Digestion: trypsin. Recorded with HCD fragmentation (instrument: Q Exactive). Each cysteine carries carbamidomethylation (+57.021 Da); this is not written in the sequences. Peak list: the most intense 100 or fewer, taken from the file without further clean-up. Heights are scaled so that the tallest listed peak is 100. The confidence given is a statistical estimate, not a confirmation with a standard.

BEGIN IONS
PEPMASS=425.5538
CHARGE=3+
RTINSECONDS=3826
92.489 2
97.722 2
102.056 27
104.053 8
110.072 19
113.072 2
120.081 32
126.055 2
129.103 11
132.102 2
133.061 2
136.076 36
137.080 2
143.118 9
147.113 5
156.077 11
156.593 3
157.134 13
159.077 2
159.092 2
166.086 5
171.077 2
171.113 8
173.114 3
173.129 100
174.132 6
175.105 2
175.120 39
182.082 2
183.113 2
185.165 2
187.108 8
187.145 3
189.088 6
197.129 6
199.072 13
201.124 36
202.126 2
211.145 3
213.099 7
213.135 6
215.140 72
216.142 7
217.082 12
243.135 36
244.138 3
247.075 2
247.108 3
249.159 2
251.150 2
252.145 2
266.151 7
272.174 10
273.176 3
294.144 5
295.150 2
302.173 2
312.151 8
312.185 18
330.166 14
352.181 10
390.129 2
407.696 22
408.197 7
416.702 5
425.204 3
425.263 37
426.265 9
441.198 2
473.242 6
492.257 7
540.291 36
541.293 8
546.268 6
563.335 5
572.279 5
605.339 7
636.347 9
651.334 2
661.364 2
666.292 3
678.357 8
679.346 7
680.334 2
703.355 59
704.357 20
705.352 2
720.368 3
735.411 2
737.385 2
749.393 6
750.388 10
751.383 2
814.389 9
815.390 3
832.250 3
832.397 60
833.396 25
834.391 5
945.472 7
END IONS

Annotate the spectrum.
102.056 is imm E, 110.072 is imm H, 136.076 is imm Y, 137.080 is imm Y isotope, 156.593 is y2^2+, 173.129 is int(SL-28), 174.132 is int(SL-28) isotope, 175.120 is y1, 183.113 is int(SL-18), 189.088 is int(ES-28), 199.072 is int(ES-18), 201.124 is int(SL), 202.126 is int(SL) isotope, 213.135 is y3^2+, 215.140 is a2, 216.142 is a2 isotope, 217.082 is int(ES), 243.135 is b2, 244.138 is b2 isotope, 251.150 is int(LH), 302.173 is a3, 330.166 is b3, 352.181 is y5^2+, 407.696 is y6-18^2+, 408.197 is y6-18^2+ isotope, 416.702 is y6^2+, 473.242 is y7^2+, 540.291 is y4, 541.293 is y4 isotope, 572.279 is y9-18^2+, 703.355 is y5, 704.357 is y5 isotope, 814.389 is y6-18, 815.390 is y6-18 isotope, 832.397 is y6, 833.396 is y6 isotope

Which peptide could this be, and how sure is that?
{"IESLEYDLHR": "very high"}

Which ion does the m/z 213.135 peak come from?
m/z 213.135 is assigned as y3^2+, that is, the last 3 residues (LHR), charge 2+.

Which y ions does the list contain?
y1, y2, y3, y4, y5, y6 and y7.

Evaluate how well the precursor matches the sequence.
Computed m/z 425.5507, giving +7.3 ppm error.

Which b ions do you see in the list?
b2 and b3.